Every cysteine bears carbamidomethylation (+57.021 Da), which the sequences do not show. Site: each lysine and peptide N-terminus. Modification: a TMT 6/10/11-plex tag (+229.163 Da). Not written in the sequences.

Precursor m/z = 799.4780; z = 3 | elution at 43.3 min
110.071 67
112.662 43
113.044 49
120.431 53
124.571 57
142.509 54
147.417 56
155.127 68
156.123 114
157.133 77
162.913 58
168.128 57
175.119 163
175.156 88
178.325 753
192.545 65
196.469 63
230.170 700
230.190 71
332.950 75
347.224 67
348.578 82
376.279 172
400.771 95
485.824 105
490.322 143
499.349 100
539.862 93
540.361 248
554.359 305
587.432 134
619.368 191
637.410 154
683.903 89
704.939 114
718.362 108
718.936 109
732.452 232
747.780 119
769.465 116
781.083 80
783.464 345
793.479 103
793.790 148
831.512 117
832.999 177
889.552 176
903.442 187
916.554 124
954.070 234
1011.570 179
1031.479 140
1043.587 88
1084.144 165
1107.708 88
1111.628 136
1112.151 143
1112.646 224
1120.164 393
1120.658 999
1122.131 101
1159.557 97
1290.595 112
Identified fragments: tag ion (230.170); b7++ (783.464); b10++ (954.070); y4 (732.452); y3 (619.368); b8++ (832.999); b9++ (889.552); y1 (376.279); b5++ (637.410); y2 (490.322); b1 (587.432); b4 (916.554); y5 (831.512); b6++ (718.936); precursor-H2O+++ (793.479)
Peptide: KAEEKYEVLENK
Probability: 99%
PTMs: only the fixed ones
Theoretical neutral mass: 2395.4134 Da
Precursor mass error: -0.5 ppm
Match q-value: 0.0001
Neutral mass: 2395.412 Da

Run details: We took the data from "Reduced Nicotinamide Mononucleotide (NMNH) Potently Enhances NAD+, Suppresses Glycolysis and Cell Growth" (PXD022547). Species: Homo sapiens. Sample conditions: material: cultured cells. Protein digestion was performed with trypsin. Mass spectrometer: Orbitrap Fusion Lumos. Fragmentation method: HCD.